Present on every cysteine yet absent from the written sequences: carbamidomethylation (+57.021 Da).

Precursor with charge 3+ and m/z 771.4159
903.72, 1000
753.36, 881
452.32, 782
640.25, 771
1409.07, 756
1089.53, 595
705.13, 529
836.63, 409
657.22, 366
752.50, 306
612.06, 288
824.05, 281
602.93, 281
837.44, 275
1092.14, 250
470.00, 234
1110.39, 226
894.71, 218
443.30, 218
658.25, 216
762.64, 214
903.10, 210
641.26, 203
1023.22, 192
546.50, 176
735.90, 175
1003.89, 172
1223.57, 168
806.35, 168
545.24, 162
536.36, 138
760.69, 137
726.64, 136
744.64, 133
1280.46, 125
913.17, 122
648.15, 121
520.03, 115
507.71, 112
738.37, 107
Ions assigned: 520.03 y4, 648.15 y5 +Q, 903.10 y8 +PGT, 452.32 y8^2+, 1089.53 y10 +GE, 545.24 y10^2+, 836.63 y16^2+, 470.00 b5, 640.25 b7 +GI, 753.36 b8 +I, 1023.22 b11 +AAQ, 1110.39 b12 +S, 1223.57 b13 +I, 1280.46 b14 +G, 705.13 b15^2+ +E, 1003.89 b21^2+, 735.90 y14-H2O^2+, 612.06 b13^2+ or a7, 744.64 y14^2+ or b16-H2O^2+, 806.35 y7 or b9-H2O, 824.05 b18-H2O^2+ or b9, 641.26 b7 isotope
Putative peptide: IGEAVGIIAAQSIGEPGTQLTMR (very strong, 99%)
Mods: none; Mass error: +2.3 ppm; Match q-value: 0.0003; Protein match: DNA-directed RNA polymerase subunit beta' (rpoC, B2UQY1); Residues: 913-935; Protein's organism: Akkermansia muciniphila; Neutral mass: 2311.226 Da; Order not fixed by the main ion series: I1-V5, G6-I7, A9-Q11, P16-T18, L20-T21, M22-R23

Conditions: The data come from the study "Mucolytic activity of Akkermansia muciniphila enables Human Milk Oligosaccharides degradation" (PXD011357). Organism(s): Akkermansia muciniphila ATCC BAA-835. The study asks whether Akkermansia muciniphila can grow on human milk and degrade human milk oligosaccharides using its mucin-degrading enzymes. Label-free proteomics compared cells grown in basal medium with purified mucin (15 h) against cells grown with 10% human milk (48 h), with 4 biological replicates each and each gel lane cut into three slices. Conditions of this sample: strain: Muc T (ATCC BAA-835); material: cells; genotype: wild type; medium: basal medium with 0.5% purified mucin; time: 15 h. Digestion of the proteins employed trypsin. Mass spectrometer: LTQ Orbitrap. Fragmentation method: CID. Expect fragment mass errors of up to 0.5 m/z.